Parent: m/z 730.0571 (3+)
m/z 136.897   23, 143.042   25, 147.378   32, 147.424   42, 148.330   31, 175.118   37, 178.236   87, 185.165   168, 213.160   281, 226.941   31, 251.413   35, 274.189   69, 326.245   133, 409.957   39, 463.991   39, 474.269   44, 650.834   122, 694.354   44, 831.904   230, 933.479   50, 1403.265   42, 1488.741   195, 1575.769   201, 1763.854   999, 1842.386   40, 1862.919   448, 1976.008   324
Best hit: LVLVTSSTSPSGSNIRDAEVR - 0.99
Molecular formula: C91H158N28O34; Theoretical neutral mass: 2187.1495 Da; Precursor error: -0.0 ppm; Cleavages seen: 11 of 20; Observed mass: 2187.149 Da
Peak annotations:
m/z 175.118: y1
m/z 185.165: a2
m/z 213.160: b2
m/z 274.189: y2
m/z 326.245: b3
m/z 474.269: y4
m/z 650.834: y12++
m/z 694.354: y13++
m/z 831.904: y16++
m/z 1488.741: y14
m/z 1575.769: y15
m/z 1763.854: y17
m/z 1862.919: y18
m/z 1976.008: y19

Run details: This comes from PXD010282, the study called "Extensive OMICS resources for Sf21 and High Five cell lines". Organisms in this study: Spodoptera frugiperda and Trichoplusia ni. Sample details: strain: High Five; material: cells; extract: tryptic peptides, high pH reversed-phase prefractionated; method: MaxQuant Andromeda peak list, HCD FTMS. Digestion of the proteins employed trypsin. The software merged each recognised isotope cluster into one peak at charge 1.